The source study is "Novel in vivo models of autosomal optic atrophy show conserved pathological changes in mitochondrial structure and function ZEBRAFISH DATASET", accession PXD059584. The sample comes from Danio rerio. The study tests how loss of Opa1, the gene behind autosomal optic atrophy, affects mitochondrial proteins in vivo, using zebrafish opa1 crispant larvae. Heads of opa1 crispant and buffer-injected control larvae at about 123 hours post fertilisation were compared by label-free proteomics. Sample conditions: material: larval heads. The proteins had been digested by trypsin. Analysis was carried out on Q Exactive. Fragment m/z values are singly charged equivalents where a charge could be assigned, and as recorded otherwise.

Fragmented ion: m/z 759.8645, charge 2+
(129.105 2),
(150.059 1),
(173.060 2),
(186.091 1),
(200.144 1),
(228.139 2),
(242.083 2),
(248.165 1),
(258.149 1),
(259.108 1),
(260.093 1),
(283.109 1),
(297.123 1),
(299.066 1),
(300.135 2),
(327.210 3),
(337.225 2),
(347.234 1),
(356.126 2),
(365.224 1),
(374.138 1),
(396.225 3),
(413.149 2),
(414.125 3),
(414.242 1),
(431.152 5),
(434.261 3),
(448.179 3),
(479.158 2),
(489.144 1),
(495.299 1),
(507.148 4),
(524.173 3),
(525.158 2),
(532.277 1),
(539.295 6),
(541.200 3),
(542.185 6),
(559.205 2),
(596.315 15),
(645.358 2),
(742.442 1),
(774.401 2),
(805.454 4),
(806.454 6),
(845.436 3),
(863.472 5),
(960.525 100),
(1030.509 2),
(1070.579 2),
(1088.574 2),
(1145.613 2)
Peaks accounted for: 414.125 [b5-NH3] | 431.152 [b5] | 539.295 [y5] | 541.200 [b6-H2O] | 542.185 [b6-NH3] | 559.205 [b6] | 596.315 [y6] | 806.454 [y8] | 863.472 [y9] | 960.525 [y10] | 1088.574 [y11] | 1145.613 [y12]
First choice: DGSNGQPGPIGPP(+15.99)GPR
P(correct): 65%
Not ruled out: none in contention